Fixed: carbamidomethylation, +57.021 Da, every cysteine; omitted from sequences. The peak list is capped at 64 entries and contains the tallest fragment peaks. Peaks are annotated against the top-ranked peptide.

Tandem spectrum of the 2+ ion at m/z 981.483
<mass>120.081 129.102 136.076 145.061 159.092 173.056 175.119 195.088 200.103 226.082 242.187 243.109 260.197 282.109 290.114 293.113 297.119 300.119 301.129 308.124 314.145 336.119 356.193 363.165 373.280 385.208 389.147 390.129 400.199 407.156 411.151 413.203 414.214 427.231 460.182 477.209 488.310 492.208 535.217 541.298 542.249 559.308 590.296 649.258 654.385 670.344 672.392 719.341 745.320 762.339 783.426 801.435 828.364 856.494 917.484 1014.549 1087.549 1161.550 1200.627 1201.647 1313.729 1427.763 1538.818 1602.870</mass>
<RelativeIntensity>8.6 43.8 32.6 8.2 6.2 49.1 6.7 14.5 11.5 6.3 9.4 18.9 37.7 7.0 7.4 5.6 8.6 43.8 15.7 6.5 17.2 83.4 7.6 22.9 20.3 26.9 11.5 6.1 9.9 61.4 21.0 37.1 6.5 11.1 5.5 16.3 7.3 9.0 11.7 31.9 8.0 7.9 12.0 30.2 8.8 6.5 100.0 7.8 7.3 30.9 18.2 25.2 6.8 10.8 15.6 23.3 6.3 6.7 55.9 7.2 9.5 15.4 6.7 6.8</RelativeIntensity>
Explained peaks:
260.197	y2
373.280	y3
488.310	y4
672.392	y6
801.435	y7
1014.549	y9
1200.627	y10
1427.763	y12
173.056	b1
336.119	b2
407.156	b3
535.217	b4
649.258	b5
762.339	b6
242.187	y2-H2O
654.385	y6-H2O
783.426	y7-H2O
389.147	b3-H2O
745.320	b6-NH3
145.061	a1
308.124	a2
200.103	internal-AQ
243.109	internal-QN
282.109	internal-PSD-H2O
300.119	internal-PSD
301.129	internal-WN
314.145	internal-AQN
356.193	internal-QNI
363.165	internal-YAQ
400.199	internal-WNV
413.203	internal-VEPS
414.214	internal-NIW
427.231	internal-AQNI
477.209	internal-YAQN
541.298	internal-PSDLK
136.076	imm Y
159.092	imm W
Candidate peptides:
1) [Carbamyl]-EYAQNIWNVEPSDLKI: 99%
Modified residues: carbamylation on the N-terminus
Formula: C88H132N22O29
Calculated monoisotopic mass: 1960.9531 Da
Backbone bonds with an ion: 12 of 15
Organism: Homo sapiens
Residues the ladder does not order: N8-V9, P11-S12, K15-I16

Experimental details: Sample species: Homo sapiens. Conditions of this sample: clinical group: histologically normal; time: adult; material: monocytes; extract: basic reversed-phase peptide fractionation; method: basic reversed-phase fractionation, LTQ Orbitrap Elite; fraction: 14. MS/MS fragmentation: HCD.